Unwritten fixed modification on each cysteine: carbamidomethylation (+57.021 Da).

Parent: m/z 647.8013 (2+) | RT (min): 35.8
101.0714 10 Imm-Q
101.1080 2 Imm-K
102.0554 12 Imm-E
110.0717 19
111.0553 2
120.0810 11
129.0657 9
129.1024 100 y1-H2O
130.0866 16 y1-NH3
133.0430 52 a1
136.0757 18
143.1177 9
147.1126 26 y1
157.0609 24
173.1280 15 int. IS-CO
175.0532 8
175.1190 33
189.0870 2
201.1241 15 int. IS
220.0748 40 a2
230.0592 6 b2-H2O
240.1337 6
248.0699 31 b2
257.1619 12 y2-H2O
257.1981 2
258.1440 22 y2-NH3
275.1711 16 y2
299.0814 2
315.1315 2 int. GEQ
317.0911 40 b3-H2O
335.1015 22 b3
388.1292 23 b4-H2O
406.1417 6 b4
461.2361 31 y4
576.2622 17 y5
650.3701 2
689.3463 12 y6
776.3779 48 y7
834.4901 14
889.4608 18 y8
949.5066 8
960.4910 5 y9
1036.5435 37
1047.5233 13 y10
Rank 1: CSSAISLDGEQK [0.99]
Molecular formula: C51H87N15O22S; Precursor error: +0.7 ppm; Matched intensity: 75%; Cleavages seen: 9 of 11; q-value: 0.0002; Precursor neutral mass: 1293.588 Da

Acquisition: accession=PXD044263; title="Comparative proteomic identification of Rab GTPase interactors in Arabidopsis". Organism(s): Arabidopsis thaliana. Experimental condition: strain: Col-0; material: roots; treatment: naphthyl acetic acid; dose: 5 µM; time: 3 days after treatment (17 days growth); medium: 0.3x Murashige and Skoog, 1% sucrose, liquid; extract: anti-GFP co-immunoprecipitation of crosslinked microsomes. The proteins had been digested by trypsin. Spectrometer: Q Exactive.